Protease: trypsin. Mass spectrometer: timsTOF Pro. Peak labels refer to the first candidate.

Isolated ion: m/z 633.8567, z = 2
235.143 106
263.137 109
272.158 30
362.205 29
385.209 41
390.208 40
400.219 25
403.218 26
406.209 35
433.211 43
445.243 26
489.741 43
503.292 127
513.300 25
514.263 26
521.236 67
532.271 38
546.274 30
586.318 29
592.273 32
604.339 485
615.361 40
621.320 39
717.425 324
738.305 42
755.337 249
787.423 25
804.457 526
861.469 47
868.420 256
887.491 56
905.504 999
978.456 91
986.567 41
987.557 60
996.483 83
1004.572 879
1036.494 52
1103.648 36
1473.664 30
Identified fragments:
ion	m/z
a2	235.143
b2	263.137
b3	362.205
y3	390.208
internal TSIT	403.218
b4-H2O	445.243
y4	503.292
b5-H2O	532.271
y5	604.339
y6	717.425
y7-NH3	787.423
y7	804.457
y8-H2O	887.491
y8	905.504
y9-H2O	986.567
y9	1004.572
y10	1103.648
Suggested sequence: YVVTSITITNR (confidence 0.99)
Calculated mass: 1265.6980 Da
Explained intensity: 73%
Order not fixed by the main ion series: T9-R11
Probable second peptide in the scan: SALQLYADQMK, 2+, precursor 634.32. Ions: b3 272.158, b4 400.219, y3 406.209, b5 513.300, y4 521.236, y5 592.273, y6 755.337, y7 868.420, y8 996.483